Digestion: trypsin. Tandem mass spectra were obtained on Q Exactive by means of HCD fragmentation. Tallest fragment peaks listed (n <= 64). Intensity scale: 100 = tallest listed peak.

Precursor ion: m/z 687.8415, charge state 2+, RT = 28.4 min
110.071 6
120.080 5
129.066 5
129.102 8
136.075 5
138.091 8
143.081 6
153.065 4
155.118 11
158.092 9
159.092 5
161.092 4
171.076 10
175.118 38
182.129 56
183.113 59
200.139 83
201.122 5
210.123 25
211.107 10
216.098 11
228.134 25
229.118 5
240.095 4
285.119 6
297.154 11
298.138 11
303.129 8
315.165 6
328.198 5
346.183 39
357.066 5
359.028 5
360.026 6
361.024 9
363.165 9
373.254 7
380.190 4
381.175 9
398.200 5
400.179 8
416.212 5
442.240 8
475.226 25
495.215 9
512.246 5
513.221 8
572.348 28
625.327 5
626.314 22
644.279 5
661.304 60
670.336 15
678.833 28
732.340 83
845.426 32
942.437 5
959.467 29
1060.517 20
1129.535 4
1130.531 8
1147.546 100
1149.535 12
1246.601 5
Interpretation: QVSTNLAWEGNR
Conf.: confident
PTMs: none | Formula: C58H91N19O20 | Precursor error: -0.2 ppm | Share of listed intensity explained: 67% | Order not fixed by the main ion series: Q1-V2, G10-N11
Fragment assignments:
1147.55: y10
200.14: a2
732.34: y6
661.30: y5
346.18: y3
175.12: y1
845.43: y7
959.47: y8
678.83: precursor-H2O^2
228.13: b2
475.23: y4
210.12: b2-H2O
626.31: b6-NH3
1060.52: y9
298.14: b3-NH3
216.10: int TN
297.15: b3-H2O
211.11: b2-NH3
158.09: y1-NH3
303.13: int STN
285.12: int STN-H2O
315.17: b3
942.44: y8-NH3
398.20: b4-H2O
512.25: b5-H2O
625.33: b6-H2O
644.28: y5-NH3
159.09: imm(W)
416.21: b4
1129.54: y10-H2O